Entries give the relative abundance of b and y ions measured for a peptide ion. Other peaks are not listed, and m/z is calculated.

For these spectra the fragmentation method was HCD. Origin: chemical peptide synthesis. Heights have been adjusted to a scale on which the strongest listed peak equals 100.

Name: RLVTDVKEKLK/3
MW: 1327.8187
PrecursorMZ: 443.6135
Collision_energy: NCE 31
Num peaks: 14
147.113 18 y1
260.197 6 y2
270.192 3 b2
323.218 11 y5 2+
372.753 62 y6 2+
388.292 5 y3
471.274 2 b8 2+
517.334 27 y4
535.322 5 b9 2+
585.336 100 b5
591.864 8 b10 2+
645.429 15 y5
684.404 10 b6
812.499 2 b7

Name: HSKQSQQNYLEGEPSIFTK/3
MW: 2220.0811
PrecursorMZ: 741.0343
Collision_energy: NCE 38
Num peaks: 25
147.113 39 y1
225.098 49 b2
248.160 44 y2
298.176 38 y5 2+
346.703 5 y6 2+
348.675 7 b6 2+
395.229 80 y3
412.704 12 b7 2+
469.726 23 b8 2+
481.252 19 b4
508.313 24 y4
551.257 7 b9 2+
568.284 11 b5
595.345 8 y5
692.398 100 y6
696.342 17 b6
765.353 6 b13 2+
821.440 6 y7
824.401 16 b7
878.462 34 y8
938.444 16 b8
1007.504 29 y9
1101.507 7 b9
1120.589 22 y10
1283.652 5 y11

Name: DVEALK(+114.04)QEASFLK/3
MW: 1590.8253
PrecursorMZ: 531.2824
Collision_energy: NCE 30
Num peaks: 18
147.113 40 y1
215.103 100 b2
260.197 36 y2
344.145 33 b3
407.265 19 y3
415.182 28 b4
494.297 44 y4
528.266 7 b5
532.790 81 y8 2+
565.334 63 y5
589.332 76 y9 2+
624.851 43 y10 2+
689.372 46 y11 2+
694.377 82 y6
770.404 4 b6
822.436 99 y7
1064.573 36 y8
1177.658 7 y9

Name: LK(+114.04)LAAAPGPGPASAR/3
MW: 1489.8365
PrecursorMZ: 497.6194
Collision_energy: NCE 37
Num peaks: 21
175.119 14 y1
246.156 4 y2
251.143 35 y5 2+
279.653 2 y6 2+
328.180 50 y7 2+
333.188 14 y3
356.229 10 b2
356.690 6 y8 2+
404.225 19 y4
405.217 19 y9 2+
469.313 6 b3
501.278 81 y5
540.350 7 b4
558.299 100 y6
611.388 21 b5
655.352 75 y7
682.425 33 b6
712.374 95 y8
809.426 23 y9
836.499 9 b8
1022.538 1 y12

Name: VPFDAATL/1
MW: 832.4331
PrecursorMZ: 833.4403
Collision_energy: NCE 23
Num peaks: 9
197.128 7 b2
344.197 7 b3
459.224 26 b4
490.251 4 y5
530.261 44 b5
601.298 100 b6
637.319 4 y6
702.346 47 b7
734.372 24 y7

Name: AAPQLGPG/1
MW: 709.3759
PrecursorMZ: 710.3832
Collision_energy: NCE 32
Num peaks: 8
173.092 26 y2
230.114 13 y3
343.198 22 y4
368.193 29 b4
471.256 8 y5
481.277 21 b5
538.298 19 b6
568.309 100 y6

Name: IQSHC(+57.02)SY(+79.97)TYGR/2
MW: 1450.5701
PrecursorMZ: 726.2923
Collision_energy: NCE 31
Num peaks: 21
175.119 12 y1
232.140 14 y2
242.150 26 b2
329.182 7 b3
395.204 6 y3
466.241 11 b4
493.676 2 y7 2+
496.251 9 y4
562.205 67 y8 2+
605.721 100 y9 2+
639.236 1 b10 2+
669.750 14 y10 2+
739.281 9 y5
826.313 37 y6
956.333 2 b7
986.344 60 y7
1057.381 2 b8
1123.403 19 y8
1210.435 60 y9
1220.444 3 b9
1277.466 2 b10

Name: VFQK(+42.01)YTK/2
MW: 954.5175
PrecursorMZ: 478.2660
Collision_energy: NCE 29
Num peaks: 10
147.113 21 y1
247.144 21 b2
248.160 15 y2
355.198 2 y5 2+
375.203 2 b3
411.224 41 y3
428.732 28 y6 2+
581.329 55 y4
709.388 100 y5
856.456 100 y6

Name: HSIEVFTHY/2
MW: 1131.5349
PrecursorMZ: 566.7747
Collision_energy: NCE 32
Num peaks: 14
182.081 25 y1
225.098 79 b2
319.140 100 y2
338.182 12 b3
420.188 29 y3
467.225 38 b4
476.238 21 b8 2+
566.293 41 b5
666.325 15 y5
713.362 24 b6
795.367 18 y6
814.409 38 b7
908.451 30 y7
995.483 41 y8

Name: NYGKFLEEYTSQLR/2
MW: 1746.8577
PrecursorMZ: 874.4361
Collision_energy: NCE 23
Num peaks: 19
175.119 18 y1
288.203 15 y2
416.262 13 y3
463.230 91 b4
503.294 41 y4
604.341 46 y5
610.298 58 b5
723.382 72 b6
767.405 51 y6
817.415 42 y13 2+
852.425 50 b7
896.447 69 y7
981.468 27 b8
1025.490 100 y8
1138.574 82 y9
1144.531 21 b9
1245.579 17 b10
1285.642 93 y10
1573.753 11 b13